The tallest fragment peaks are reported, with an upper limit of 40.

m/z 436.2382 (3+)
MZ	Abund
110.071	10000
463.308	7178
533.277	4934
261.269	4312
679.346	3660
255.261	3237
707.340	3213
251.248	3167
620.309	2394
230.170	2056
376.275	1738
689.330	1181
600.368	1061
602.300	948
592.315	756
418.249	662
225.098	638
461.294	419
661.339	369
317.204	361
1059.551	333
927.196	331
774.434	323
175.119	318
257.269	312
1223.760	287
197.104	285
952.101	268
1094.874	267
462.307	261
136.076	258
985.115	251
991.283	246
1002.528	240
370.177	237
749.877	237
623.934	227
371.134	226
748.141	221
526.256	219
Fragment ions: 110.071 -> Imm-H; 463.308 -> y2; 533.277 -> b3; 679.346 -> a5; 707.340 -> b5; 620.309 -> b4; 230.170 -> whole tag; 376.275 -> y1; 689.330 -> b5-18; 600.368 -> y3; 602.300 -> b4-18; 592.315 -> a4; 418.249 -> b2; 225.098 -> internal-SH; 317.204 -> b1; 774.434 -> y5; 197.104 -> internal-SH-28
Interpretation: (tmt)-STDSSHSK(tmt), 99%
PTMs: a TMT 6/10/11-plex tag on the N-terminus and a TMT 6/10/11-plex tag on K8
Chemical formula: C48[13C]8H93N13[15N]2O20
Theoretical neutral mass: 1305.6930 Da
Intensity explained: 72%
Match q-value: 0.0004
Observed mass: 1305.693 Da
Residues whose order the peaks leave open: none

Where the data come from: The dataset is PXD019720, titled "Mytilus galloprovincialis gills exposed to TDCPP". The sample analysed here came from Mytilus galloprovincialis. Sample details: run type: fraction series; material: gills; mixed conditions: control, solvent control (acetone) and TDCPP 10 µg/L at 7 and 28 days; extract: high pH reversed-phase peptide fraction; fraction: fraction 5. Digestion was done with trypsin. The experiment used LTQ Orbitrap Elite as its mass spectrometer.